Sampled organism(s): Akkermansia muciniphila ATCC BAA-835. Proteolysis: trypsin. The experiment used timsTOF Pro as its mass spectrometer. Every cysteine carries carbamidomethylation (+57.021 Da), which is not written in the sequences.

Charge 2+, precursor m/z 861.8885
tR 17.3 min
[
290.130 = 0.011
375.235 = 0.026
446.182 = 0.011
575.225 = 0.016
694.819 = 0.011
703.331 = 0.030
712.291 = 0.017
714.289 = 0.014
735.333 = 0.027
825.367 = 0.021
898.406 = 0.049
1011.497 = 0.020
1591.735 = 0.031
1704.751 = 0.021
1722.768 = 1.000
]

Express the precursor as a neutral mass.
1721.762 Da; that is (m/z − 1.00728) times 2.

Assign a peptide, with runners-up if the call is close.
1. MWQEHLYNMDSLR (confidence 0.99)

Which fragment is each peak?
  290.130 a2
  375.235 y3
  446.182 b3
  575.225 b4
  694.819 y11-NH3²⁺
  703.331 y11²⁺
  712.291 b5
  735.333 y6
  825.367 b6
  898.406 y7
  1011.497 y8
  1591.735 y12
  1722.768 parent